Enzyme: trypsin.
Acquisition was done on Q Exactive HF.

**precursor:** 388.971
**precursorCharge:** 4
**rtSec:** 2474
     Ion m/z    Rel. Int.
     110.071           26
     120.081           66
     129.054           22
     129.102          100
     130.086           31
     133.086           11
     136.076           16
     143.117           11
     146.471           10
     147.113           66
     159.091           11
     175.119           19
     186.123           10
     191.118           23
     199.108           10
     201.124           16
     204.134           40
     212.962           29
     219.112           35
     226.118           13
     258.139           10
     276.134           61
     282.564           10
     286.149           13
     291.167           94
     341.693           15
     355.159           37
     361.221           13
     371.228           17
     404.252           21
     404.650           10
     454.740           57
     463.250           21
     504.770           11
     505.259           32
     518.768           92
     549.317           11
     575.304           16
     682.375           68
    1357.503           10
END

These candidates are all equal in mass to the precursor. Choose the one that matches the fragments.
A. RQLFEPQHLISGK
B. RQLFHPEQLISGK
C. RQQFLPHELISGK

Choice B (RQLFHPEQLISGK).

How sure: 0.99
Annotated peaks: 129.102 is y1-H2O; 291.167 is y3; 518.768 is b8^2; 682.375 is b5; 120.081 is imm F; 147.113 is y1; 454.740 is b7^2; 204.134 is y2; 355.159 is PEQ internal; 130.086 is y1-NH3; 110.071 is imm H; 191.118 is b3-NH3^2; 404.252 is y4; 371.228 is LISG internal; 575.304 is b9^2; 201.124 is IS internal; 341.693 is b5^2; 504.770 is y9^2; 186.123 is y2-H2O